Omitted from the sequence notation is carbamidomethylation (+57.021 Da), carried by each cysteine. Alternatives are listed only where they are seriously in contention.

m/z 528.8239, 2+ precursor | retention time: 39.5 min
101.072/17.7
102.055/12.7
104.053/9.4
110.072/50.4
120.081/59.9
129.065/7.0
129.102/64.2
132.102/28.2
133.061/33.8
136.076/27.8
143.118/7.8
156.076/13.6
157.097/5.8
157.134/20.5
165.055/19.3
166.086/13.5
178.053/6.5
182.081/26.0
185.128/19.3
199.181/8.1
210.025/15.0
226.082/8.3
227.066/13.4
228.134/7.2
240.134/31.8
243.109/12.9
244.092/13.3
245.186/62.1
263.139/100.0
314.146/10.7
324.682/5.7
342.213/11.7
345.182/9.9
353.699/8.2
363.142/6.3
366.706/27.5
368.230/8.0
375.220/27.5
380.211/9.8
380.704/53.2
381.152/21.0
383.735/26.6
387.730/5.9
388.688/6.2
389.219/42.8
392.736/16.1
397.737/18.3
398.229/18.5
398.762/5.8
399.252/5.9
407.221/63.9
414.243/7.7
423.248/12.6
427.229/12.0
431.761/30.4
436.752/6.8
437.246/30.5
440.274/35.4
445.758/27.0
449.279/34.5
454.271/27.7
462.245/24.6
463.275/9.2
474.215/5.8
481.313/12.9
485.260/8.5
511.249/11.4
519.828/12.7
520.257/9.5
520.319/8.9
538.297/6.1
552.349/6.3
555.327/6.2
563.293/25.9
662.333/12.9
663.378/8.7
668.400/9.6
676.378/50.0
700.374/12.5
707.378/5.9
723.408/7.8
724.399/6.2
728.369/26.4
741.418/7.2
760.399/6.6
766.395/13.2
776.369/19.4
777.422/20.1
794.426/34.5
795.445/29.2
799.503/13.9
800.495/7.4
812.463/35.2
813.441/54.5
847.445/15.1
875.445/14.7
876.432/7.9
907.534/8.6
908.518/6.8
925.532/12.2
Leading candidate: EKKLNQALL
Probability correct: 98%
Theoretical neutral mass: 1055.6339 Da
Precursor mass error: -0.6 ppm
Cleavages seen: 4 of 8
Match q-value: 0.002
From protein: Ferritin light chain (FTL, P02792)
Precursor neutral mass: 1055.633 Da
Fragment ions: 101.072 immonium Q, 102.055 a1, 132.102 y1, 240.134 b2-H2O, 245.186 y2, 368.230 b3-H2O, 454.271 b8-H2O^2, 463.275 b8^2, 481.313 b4-H2O, 723.408 b6-H2O, 724.399 b6-NH3, 741.418 b6, 799.503 y7, 812.463 b7, 907.534 b8-H2O, 908.518 b8-NH3

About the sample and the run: Sample organism: Homo sapiens. Conditions of this sample: material: prefrontal cortex, sarkosyl-insoluble filament extract; clinical group: FTLD-TDP type C; extract: sarkosyl-insoluble, chymotrypsin digest; fraction: 2. Proteins were digested with chymotrypsin. MS/MS on Q Exactive Plus, fragmentation by HCD.